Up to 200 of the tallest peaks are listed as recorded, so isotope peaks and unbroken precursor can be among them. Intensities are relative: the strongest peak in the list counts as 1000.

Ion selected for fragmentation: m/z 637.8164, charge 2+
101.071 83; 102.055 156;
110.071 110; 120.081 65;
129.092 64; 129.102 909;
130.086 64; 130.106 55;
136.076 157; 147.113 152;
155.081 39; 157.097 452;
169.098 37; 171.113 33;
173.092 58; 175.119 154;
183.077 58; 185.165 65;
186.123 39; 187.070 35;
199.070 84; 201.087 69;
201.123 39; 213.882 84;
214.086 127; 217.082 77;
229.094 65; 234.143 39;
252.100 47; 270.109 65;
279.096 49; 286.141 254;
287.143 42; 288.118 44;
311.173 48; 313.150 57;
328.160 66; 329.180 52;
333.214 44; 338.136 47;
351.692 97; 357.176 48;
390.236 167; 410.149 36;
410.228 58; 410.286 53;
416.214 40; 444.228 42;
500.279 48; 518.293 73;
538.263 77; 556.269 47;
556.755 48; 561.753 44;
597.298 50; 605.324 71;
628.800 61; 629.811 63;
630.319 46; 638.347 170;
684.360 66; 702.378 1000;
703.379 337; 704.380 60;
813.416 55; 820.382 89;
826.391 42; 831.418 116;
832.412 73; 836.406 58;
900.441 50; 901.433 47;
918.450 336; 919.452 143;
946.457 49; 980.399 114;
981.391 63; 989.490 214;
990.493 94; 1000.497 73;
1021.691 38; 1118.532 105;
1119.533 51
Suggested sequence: GVEASEPSQGSVK
How sure: 99%
Calculated mass: 1273.6150 Da; Precursor mass error: +2.5 ppm; Intensity explained: 69%; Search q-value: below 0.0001; Protein: Uncharacterized protein (DPMN_073948, A0A9D4BMU9); Stretches of unproven order: G1-V2, S11-V12
Fragment matches: 702.378 y7, 129.102 a2, 157.097 b2, 703.379 y7 iso1, 918.450 y9, 286.141 b3, 989.490 y10, 390.236 y4, 102.055 imm. E, 147.113 y1, 919.452 y9 iso1, 831.418 y8, 1118.532 y11, 351.692 y7 2+, 990.493 y10 iso1, 199.070 int. SE-H2O, 101.071 imm. Q, 217.082 int. SE, 518.293 y5, 605.324 y6, 201.087 int. EA, 684.360 y7-H2O, 270.109 int. EAS-H2O, 130.086 y1-NH3, 704.380 y7 iso2, 173.092 int. EA-CO, 183.077 int. EA-H2O, 313.150 int. PSQ, 130.106 a2 iso1, 813.416 y8-H2O, 329.180 a4, 1119.533 y11 iso1, 900.441 y9-H2O, 500.279 y5-H2O, 357.176 b4, 901.433 y9-NH3, 556.269 int. PSQGSV, 333.214 y3, 288.118 int. EAS, 287.143 b3 iso1, 416.214 y8 2+

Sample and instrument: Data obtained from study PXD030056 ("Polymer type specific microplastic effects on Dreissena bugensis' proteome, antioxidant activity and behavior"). Biological source: Dreissena rostriformis bugensis. Sample details: material: digestive gland. enzyme=trypsin. Instrument: Q Exactive HF-X.